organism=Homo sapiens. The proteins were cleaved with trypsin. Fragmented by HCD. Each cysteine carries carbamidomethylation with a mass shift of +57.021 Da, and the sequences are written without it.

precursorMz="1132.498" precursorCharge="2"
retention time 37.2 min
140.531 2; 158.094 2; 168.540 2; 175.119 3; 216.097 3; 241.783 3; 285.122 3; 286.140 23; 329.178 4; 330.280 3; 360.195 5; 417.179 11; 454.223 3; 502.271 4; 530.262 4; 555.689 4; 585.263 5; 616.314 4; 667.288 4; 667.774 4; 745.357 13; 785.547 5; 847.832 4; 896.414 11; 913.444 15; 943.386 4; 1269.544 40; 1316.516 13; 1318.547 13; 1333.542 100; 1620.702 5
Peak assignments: 158.094 y1-17 | 175.119 y1 | 216.097 NT internal | 286.140 b3 | 360.195 y3 | 417.179 b4 | 502.271 a5 | 530.262 b5 | 616.314 y5 | 667.288 y11^2 | 745.357 b7 | 913.444 b9-18 | 1269.544 y11-64 | 1316.516 y11-17 | 1333.542 y11 | 1620.702 y14
Likeliest peptide: DIGMLNTSVPNDM[+15.9949]DEQQNAR
Probability: 0.90
PTMs: oxidation on M13 | Monoisotopic mass: 2262.9845 Da | Cleavages seen: 9 of 19 | Protein match: F-box only protein 30 (FBXO30, Q8TB52) | Position in protein: 206-225 | Protein's organism: Homo sapiens | Residues the ladder does not order: D1-G3, S8-V9, P10-E15, N18-A19